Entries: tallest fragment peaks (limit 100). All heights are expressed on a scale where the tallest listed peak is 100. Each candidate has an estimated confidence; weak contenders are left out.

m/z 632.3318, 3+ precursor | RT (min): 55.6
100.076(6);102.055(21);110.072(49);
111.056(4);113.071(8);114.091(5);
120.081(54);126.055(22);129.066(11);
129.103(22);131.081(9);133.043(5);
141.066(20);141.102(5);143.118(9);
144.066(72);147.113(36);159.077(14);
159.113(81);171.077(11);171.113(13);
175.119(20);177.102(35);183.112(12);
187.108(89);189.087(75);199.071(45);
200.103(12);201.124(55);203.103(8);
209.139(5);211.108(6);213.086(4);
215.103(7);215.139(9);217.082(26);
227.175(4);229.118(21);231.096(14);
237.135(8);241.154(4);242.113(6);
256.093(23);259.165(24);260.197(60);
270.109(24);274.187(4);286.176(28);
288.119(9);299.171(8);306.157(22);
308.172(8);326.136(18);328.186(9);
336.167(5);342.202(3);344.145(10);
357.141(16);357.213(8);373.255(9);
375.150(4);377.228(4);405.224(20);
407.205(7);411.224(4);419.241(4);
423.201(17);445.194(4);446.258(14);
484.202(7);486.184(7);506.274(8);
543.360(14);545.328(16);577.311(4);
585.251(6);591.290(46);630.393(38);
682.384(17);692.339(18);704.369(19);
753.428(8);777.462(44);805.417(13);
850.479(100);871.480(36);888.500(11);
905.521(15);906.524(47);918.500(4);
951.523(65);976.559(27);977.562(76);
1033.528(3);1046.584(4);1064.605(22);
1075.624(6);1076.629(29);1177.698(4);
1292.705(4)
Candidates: {"DTGTEVDILTPAHVADIK": "secure"}
Modified residues: none; Elemental formula: C82H135N21O30; Calculated mass: 1893.9684 Da; Matched intensity: 42%; Cleavages seen: 13 of 17; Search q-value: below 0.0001; Neutral mass: 1893.974 Da; Stretches of unproven order: D1-T2, G3-T4, E5-V6, A15-D16
Fragment matches: 102.055: Imm-E, 110.072: Imm-H, 129.103: y1-H2O, 147.113: y1, 189.087: a2, 199.071: b2-H2O, 217.082: b2, 256.093: b3-H2O, 260.197: y2, 270.109: int(GTE-H2O), 288.119: int(GTE), 306.157: int(PAH), 308.172: int(AHV), 326.136: int(EVD-H2O), 328.186: int(VDI), 342.202: int(DIL), 344.145: int(EVD), 357.141: b4-H2O, 357.213: y3-H2O, 375.150: b4, 405.224: int(PAHV), 407.205: int(TPAH), 423.201: int(HVAD), 445.194: int(TEVD), 446.258: y4, 486.184: b5-H2O, 545.328: y5, 585.251: b6-H2O, 591.290: int(PAHVAD), 682.384: y6, 753.428: y7, 850.479: y8, 951.523: y9, 1046.584: y10-H2O, 1064.605: y10, 1177.698: y11, 1292.705: y12
Likely co-fragmented peptide: SVVAQFSGIVVR, charge 2, m/z 631.37; its peaks: 175.119: y1, 187.108: b2, 274.187: y2, 286.176: b3, 373.255: y3, 543.360: y5, 630.393: y6, 777.462: y7, 905.521: y8, 976.559: y9, 1075.624: y10

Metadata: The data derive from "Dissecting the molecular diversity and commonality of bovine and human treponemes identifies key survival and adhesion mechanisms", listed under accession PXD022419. Conditions of this sample: material: cell pellet. The proteins had been digested by trypsin. Instrument = Q Exactive.